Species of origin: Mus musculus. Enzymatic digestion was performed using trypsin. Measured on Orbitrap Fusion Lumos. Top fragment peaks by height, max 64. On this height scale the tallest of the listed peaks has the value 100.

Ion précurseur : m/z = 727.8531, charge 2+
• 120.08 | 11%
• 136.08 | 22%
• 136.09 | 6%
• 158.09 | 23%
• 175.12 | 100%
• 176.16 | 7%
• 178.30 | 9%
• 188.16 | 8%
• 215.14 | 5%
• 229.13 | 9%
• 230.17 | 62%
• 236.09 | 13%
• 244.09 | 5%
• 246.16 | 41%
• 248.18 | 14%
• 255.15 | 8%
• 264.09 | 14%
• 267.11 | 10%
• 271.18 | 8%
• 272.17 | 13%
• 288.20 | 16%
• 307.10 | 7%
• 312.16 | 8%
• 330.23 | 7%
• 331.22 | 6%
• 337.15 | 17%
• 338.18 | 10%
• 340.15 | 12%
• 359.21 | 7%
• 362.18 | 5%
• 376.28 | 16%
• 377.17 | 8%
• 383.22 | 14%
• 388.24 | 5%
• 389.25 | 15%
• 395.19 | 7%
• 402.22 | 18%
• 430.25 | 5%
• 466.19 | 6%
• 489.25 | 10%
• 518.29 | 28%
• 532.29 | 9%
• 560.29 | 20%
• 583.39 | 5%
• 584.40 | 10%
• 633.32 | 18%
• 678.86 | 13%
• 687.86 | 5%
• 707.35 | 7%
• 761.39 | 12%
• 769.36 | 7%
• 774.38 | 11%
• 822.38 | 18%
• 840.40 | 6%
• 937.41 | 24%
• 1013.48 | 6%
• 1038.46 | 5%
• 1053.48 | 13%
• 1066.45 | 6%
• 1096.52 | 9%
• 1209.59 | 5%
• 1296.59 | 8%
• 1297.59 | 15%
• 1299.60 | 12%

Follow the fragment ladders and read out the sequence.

The precursor ion at m/z 727.8531 carries charge 2+, so its neutral mass is 1453.692 Da.

y ladder, starting at 19.018 for water plus a proton, read from the C-terminus:
y1 175.12: +156.10 = R
y2 288.20: +113.08 = L/I
y3 389.25: +101.05 = T
y4 518.29: +129.04 = E
y5 633.32: +115.03 = D
y ion 1053.48: +420.16 = a stretch that the mass alone does not identify
MH+ - last y ion: 401.22 = a gap consistent with D + G, after taking off the terminal +229.16

b ions: N-terminus first, starting mass one proton (1.007):
b2 402.22: +401.21 = a gap consistent with D + G, after taking off the terminal +229.16
b3 489.25: +87.03 = S
b4 560.29: +71.04 = A
b5 707.35: +147.06 = F
b6 822.38: +115.03 = D
b7 937.41: +115.03 = D
b8 1066.45: +129.04 = E
End of the b ladder to MH+ - H2O: 370.24 = a stretch that the mass alone does not identify

Sequence with mass gaps: [gap 401.21]SAFDDETLR. Read L as L or I.

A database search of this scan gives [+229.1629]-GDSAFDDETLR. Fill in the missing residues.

The gap of 401.21 is [+229.1629]-GD, calculated 401.211.
The peptide's calculated mass is 1453.689 Da.

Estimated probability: 99%
Peak assignments: 175.12 = y1 +R; 288.20 = y2 +L; 389.25 = y3 +T; 518.29 = y4 +E; 633.32 = y5 +D; 1053.48 = y9; 402.22 = b2 +[+229.1629]-GD; 489.25 = b3 +S; 560.29 = b4 +A; 707.35 = b5 +F; 822.38 = b6 +D; 937.41 = b7 +D; 1066.45 = b8 +E; 158.09 = y1-NH3; 271.18 = y2-NH3; 532.29 = a4; 1038.46 = a8; 120.08 = imm. F; 230.17 = tag ion